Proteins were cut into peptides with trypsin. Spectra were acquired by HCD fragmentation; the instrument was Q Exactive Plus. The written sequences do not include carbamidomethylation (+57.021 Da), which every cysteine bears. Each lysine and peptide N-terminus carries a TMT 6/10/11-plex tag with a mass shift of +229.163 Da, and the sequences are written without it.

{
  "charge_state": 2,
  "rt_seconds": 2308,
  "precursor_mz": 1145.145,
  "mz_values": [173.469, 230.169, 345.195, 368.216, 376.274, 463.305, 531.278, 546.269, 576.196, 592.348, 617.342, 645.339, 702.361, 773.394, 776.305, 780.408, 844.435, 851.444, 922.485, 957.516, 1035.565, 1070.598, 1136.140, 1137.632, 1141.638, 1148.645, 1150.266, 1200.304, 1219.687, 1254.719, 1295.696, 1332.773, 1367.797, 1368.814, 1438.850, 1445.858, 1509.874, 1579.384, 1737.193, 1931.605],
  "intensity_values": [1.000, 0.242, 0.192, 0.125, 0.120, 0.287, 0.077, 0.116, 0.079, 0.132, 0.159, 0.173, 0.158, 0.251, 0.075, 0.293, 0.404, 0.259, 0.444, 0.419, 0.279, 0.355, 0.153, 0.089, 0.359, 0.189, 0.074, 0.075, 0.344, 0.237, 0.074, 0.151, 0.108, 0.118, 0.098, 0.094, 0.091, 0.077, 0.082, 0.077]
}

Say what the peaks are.
y1 +K at 376.27 | y2 +S at 463.31 | y3 +E at 592.35 | y5 +GM at 780.41 | y6 +A at 851.44 | y7 +A at 922.49 | y8 +I at 1035.57 | y9 +L at 1148.65 | y10 +A at 1219.69 | y11 +I at 1332.77 | y12 +L at 1445.86 | b1 +D at 345.20 | b4 +GSG at 546.27 | b5 +V at 645.34 | b6 +G at 702.36 | b7 +A at 773.39 | b8 +A at 844.44 | b9 +L at 957.52 | b10 +I at 1070.60 | b11 +A at 1141.64 | b12 +L at 1254.72 | b13 +I at 1367.80 | b14 +A at 1438.85 | b15 +A at 1509.87 | a5 at 617.34 | p-H2O 2+ at 1136.14 | cleaved tag at 230.17

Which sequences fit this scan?
1. DGSGVGAALIALIAAGMESK (prob. 99%)